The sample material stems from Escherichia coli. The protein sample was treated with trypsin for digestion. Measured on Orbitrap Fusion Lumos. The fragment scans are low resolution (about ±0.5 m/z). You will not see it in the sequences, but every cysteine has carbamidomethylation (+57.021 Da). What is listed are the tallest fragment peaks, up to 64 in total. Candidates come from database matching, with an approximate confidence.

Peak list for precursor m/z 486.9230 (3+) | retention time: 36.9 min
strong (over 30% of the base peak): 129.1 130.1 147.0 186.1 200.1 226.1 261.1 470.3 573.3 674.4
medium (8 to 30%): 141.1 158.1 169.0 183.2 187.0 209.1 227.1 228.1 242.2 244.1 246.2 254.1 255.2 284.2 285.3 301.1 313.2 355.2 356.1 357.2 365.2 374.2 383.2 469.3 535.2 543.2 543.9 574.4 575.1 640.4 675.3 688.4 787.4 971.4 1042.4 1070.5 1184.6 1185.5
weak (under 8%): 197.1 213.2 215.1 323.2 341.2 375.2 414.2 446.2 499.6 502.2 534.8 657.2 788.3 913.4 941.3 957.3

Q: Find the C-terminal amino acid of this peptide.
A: Lysine [K].

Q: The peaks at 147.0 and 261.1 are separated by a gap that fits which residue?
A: gap=114.1; residue=asparagine (N); residue mass=114.0

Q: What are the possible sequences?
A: KEDNELREALNK
Assignment confidence: 99%

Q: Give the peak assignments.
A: 129.1 (y_1-H2O); 261.1 (y_2); 147.0 (y_1); 374.2 (y_3); 469.3 (b_4-H2O); 355.2 (b_3-H2O); 543.2 (b_9 2+); 365.2 (b_6 2+); 1184.6 (y_10-NH3); 375.2 (y_3 13C)

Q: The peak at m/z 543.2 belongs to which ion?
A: Identity of m/z 543.2: b_9 2+ - the first 9 residues (KEDNELREA), charge 2+.

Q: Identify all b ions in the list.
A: b6 and b9.